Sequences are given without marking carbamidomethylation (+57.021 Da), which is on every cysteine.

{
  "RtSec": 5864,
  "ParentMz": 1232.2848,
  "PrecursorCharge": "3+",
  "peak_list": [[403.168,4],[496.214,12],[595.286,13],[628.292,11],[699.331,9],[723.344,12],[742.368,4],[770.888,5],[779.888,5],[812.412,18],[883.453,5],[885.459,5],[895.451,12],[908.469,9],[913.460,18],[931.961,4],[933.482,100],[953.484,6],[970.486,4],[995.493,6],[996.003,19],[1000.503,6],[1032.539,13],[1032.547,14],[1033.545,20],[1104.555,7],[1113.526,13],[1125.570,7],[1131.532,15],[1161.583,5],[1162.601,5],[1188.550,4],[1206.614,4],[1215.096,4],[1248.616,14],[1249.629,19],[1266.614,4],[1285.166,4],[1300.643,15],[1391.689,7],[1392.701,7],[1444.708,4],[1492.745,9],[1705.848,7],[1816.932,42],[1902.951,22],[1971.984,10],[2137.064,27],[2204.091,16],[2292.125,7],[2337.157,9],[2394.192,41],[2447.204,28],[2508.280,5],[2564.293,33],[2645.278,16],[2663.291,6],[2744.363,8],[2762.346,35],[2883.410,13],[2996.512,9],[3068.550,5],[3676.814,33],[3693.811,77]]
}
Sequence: QELQEALTSMGLGSLFSSPNLSGVSEVPLQVSSM(+15.99)R (0.99)
PTMs: oxidation on M34 | Calculated mass: 3693.8230 Da | Error: +2.6 ppm | Explained intensity: 65% | Observed mass: 3693.833 Da
Peak annotations: {"y8": 933.48, "y23": 2394.19, "b27": 2762.35, "y25": 2564.29, "b24": 2447.20, "y20": 2137.06, "y18": 1902.95, "y11 iso1": 1249.63, "b8": 913.46, "b7": 812.41, "b26-H2O": 2645.28, "b21": 2204.09, "b10": 1131.53, "y9": 1032.55, "y11": 1248.62, "b10-H2O": 1113.53, "y28": 2883.41, "y5": 595.29, "b8-H2O": 895.45, "y6": 723.34, "y4": 496.21, "b5": 628.29, "y19-H2O": 1971.98, "b6": 699.33, "y17++": 908.47, "y22": 2337.16, "y29": 2996.51, "b27-H2O": 2744.36, "b16": 1705.85, "y21++": 1125.57, "y27++": 1391.69, "b9": 1000.50, "b26": 2663.29, "y19++": 995.49, "a8": 885.46, "y10": 1161.58, "b11": 1188.55}

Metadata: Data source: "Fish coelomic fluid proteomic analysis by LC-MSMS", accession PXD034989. Proteins were cut into peptides with trypsin. The instrument used was timsTOF Pro.